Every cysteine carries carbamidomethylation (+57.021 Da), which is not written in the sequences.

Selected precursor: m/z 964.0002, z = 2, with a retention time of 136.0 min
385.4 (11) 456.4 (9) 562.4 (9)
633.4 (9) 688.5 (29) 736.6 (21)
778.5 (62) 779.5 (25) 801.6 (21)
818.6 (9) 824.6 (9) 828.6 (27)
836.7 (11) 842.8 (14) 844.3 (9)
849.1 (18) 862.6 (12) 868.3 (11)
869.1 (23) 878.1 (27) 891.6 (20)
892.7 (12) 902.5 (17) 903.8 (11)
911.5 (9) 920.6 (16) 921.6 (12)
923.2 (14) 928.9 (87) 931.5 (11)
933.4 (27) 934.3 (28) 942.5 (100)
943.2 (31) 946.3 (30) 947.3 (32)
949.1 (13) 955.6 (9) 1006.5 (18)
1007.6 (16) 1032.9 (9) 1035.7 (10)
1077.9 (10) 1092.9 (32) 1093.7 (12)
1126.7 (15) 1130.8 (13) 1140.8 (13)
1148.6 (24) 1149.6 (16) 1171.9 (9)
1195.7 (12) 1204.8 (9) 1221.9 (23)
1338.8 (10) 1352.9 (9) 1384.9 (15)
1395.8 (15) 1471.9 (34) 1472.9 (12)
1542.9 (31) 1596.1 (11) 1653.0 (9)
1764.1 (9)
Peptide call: (+43.01)-EVLASYEQYLRSLGQK (strong, 90%)
Molecular formula: C85H135N23O28 | Precursor error: +0.6 ppm | Share of listed intensity explained: 28% | Cleavages seen: 11 of 15 | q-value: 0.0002 | From protein: Uncharacterized protein YpoC (ypoC, P39789)
Fragment assignments:
ion	m/z
b3	385.4
b4	456.4
y6	688.5
y12²⁺	736.6
y7	801.6
y14²⁺	828.6
y15²⁺	878.1
y9	1092.9
y9+i	1093.7
b9	1126.7
y10-NH3	1204.8
y10	1221.9
y11	1384.9
b11	1395.8
y12	1471.9
y12+i	1472.9
y13	1542.9
b14	1653.0

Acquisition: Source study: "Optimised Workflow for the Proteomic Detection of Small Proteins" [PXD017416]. This sample is of Bacillus subtilis subsp. subtilis str. 168 origin. Recorded for this sample: strain: 168 trp+; material: cells; extract: Lys-C digest; method: LTQ Orbitrap Elite, CID. Ions fragmented via CID. Low-resolution MS/MS; allow 0.5 m/z on fragment masses.